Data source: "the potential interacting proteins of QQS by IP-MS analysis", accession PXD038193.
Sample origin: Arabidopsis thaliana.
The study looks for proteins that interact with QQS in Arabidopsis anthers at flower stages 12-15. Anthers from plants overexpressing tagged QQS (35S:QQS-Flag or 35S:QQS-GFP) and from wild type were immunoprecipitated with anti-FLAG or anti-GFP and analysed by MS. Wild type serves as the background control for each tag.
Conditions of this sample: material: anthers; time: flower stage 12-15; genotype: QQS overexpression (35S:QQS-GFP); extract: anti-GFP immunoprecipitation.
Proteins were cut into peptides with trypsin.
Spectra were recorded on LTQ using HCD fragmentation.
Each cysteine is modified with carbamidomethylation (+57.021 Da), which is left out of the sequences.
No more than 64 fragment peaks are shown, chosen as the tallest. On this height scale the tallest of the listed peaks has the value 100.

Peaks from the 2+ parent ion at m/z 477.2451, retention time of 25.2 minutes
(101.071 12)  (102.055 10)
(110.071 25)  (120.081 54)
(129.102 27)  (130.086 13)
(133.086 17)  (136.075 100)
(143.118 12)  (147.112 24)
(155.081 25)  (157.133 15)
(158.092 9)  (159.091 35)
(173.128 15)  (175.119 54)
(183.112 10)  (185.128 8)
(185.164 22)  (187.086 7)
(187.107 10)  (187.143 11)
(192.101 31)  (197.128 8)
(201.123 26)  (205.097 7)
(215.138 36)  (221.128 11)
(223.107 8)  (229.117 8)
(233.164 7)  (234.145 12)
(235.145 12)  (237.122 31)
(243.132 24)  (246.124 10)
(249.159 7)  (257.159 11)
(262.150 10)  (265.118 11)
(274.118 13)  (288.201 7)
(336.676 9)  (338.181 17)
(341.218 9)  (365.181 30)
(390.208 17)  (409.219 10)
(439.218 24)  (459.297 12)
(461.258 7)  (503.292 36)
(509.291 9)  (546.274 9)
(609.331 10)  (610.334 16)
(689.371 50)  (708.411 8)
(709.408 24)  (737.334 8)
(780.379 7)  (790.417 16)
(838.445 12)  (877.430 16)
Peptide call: YTWLQSR (99%)
Elemental formula: C44H64N12O12 | Matched intensity: 34% | Cleavages seen: 6 of 6 | Order not fixed by the main ion series: none
Peak identities:
m/z 101.07: immonium Q
m/z 136.08: immonium Y
m/z 158.09: y1-NH3
m/z 159.09: immonium W
m/z 175.12: y1
m/z 237.12: a2
m/z 262.15: y2
m/z 265.12: b2
m/z 336.68: y5-NH3^2
m/z 390.21: y3
m/z 503.29: y4
m/z 546.27: b4-H2O
m/z 689.37: y5
m/z 790.42: y6